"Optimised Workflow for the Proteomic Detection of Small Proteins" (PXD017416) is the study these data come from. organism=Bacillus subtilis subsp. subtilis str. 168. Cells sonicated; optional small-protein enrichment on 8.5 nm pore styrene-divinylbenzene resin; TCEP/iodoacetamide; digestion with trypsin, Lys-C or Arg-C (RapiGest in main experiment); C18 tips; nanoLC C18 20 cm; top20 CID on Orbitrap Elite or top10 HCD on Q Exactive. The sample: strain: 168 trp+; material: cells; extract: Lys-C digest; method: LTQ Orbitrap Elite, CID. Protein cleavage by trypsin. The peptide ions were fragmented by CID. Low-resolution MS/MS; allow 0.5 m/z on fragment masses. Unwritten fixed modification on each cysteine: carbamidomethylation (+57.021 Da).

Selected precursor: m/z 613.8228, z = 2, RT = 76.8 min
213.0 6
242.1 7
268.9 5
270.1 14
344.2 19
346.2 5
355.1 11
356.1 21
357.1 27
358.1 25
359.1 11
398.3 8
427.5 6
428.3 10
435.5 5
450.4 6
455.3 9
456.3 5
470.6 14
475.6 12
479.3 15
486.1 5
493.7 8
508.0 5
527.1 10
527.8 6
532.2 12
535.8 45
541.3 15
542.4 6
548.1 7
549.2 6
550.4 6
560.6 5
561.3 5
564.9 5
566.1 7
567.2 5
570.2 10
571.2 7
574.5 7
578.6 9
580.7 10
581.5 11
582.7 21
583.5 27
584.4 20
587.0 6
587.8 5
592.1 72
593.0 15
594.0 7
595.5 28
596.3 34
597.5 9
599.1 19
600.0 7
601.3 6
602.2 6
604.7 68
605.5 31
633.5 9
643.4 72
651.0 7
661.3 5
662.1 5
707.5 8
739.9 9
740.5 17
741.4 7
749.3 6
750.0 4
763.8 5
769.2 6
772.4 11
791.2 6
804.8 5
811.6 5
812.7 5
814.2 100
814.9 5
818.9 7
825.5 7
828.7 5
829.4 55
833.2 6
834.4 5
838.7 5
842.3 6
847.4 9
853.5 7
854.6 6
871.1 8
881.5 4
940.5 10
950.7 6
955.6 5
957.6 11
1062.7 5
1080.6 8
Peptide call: (carb)-LLQGEPAEQAK
Match probability: 80%
Other possibilities: nothing close
Peak identities: y3 = 346.2, y6 = 643.4, y7 = 772.4, y8 = 829.4, y9 = 957.6, y9²⁺ = 479.3, y10²⁺ = 535.8, b3 = 398.3, b4 = 455.3, b8 = 881.5, b10 = 1080.6, y9-NH3 = 940.5, b10-H2O = 1062.7, a8 = 853.5, prec-H2O²⁺ = 604.7